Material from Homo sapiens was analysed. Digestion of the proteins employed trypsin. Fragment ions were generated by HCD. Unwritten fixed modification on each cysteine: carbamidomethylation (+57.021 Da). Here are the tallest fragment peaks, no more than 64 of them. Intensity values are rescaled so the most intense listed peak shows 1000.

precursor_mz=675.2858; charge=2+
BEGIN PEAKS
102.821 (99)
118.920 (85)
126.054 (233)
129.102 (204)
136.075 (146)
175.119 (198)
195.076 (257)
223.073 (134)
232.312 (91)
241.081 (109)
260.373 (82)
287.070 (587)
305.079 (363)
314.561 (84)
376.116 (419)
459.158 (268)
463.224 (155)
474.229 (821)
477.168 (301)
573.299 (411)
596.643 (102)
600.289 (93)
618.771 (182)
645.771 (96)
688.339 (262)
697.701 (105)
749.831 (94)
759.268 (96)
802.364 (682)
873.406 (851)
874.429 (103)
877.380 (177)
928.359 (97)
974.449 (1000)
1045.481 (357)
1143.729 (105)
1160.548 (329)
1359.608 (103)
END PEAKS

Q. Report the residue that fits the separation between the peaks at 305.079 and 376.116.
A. They sit 71.037 apart, and that matches alanine (A) (residue mass 71.037).

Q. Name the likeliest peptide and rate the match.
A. {"[+42.0106]-M[+15.9949]DATANDVPSDR": "99%"}

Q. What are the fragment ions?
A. 974.449 -> y9 | 873.406 -> y8 | 474.229 -> y4 | 802.364 -> y7 | 287.070 -> b2-H2O | 376.116 -> b3 | 573.299 -> y5 | 305.079 -> b2 | 1045.481 -> y10 | 477.168 -> b4 | 459.158 -> b4-H2O | 175.119 -> y1 | 241.081 -> b2-CH4SO | 759.268 -> b7-H2O

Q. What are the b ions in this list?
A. b2, b3 and b4.

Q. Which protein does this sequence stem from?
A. Protein disulfide-isomerase A4 (PDIA4, P13667), residues 583 to 594.

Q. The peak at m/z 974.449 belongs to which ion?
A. At m/z 974.449: y9, corresponding to the last 9 residues (TANDVPSDR), charge 1+.

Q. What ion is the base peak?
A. m/z 974.449 corresponds to y9, i.e. the last 9 residues (TANDVPSDR), charge 1+.